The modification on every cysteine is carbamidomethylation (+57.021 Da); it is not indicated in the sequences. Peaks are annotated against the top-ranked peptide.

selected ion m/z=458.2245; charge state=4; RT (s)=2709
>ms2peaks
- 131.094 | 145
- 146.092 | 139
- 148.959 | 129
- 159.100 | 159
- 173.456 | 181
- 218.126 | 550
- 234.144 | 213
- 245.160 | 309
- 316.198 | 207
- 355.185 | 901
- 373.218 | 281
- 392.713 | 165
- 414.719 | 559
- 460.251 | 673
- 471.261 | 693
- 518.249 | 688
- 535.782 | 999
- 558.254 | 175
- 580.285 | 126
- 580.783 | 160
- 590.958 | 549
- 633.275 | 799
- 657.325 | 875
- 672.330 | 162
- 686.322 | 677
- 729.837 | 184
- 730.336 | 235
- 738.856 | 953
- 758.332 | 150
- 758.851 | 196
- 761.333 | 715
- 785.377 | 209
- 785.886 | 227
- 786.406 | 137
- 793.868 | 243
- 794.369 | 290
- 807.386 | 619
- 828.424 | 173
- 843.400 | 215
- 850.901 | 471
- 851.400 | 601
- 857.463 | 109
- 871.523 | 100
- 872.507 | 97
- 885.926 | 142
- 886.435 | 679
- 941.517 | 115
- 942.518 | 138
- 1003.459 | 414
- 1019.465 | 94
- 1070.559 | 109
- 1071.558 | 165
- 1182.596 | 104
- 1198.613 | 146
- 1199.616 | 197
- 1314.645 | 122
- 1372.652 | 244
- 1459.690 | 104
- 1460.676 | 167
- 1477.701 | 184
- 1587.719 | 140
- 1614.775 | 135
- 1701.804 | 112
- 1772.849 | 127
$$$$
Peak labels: 234.144 -> y2, 131.094 -> z1, 218.126 -> z2, 355.185 -> z3, 518.249 -> z4, 633.275 -> z5, 761.333 -> z6, 1003.459 -> z8, 580.285 -> z9²⁺, 686.322 -> z11²⁺, 729.837 -> z12²⁺, 793.868 -> z14²⁺, 843.400 -> z15²⁺, 146.092 -> c1, 245.160 -> c2, 316.198 -> c3, 373.218 -> c4, 460.251 -> c5, 672.330 -> c7, 828.424 -> c8, 414.719 -> c8²⁺, 941.517 -> c9, 471.261 -> c9²⁺, 1070.559 -> c10, 535.782 -> c10²⁺, 1198.613 -> c11, 657.325 -> c12²⁺, 738.856 -> c13²⁺, 807.386 -> c14²⁺, 850.901 -> c15²⁺, 1372.652 -> z11+H, 580.783 -> z9²⁺ M+1, 730.336 -> z12²⁺ M+1, 794.369 -> z14²⁺ M+1, 851.400 -> c15²⁺ M+1, 942.518 -> c9 M+1, 1199.616 -> c11 M+1
Best hit: QVAGSDPRLEQDYHSK, probability 99%
Formula: C77H120N24O28
Calculated monoisotopic mass: 1828.8704 Da
Precursor error: -0.8 ppm
Matched intensity: 76%
Protein: Regulating synaptic membrane exocytosis protein 2 (Rims2, Q9EQZ7)
Protein positions: 1139-1154
Neutral mass: 1828.869 Da
Stretches of unproven order: D6-P7

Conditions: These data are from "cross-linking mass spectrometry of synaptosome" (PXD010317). In terms of species, the sample is from Mus musculus. Protease for the digest: trypsin. Fragmentation was carried out by ETD, with LTQ Orbitrap Elite as the instrument.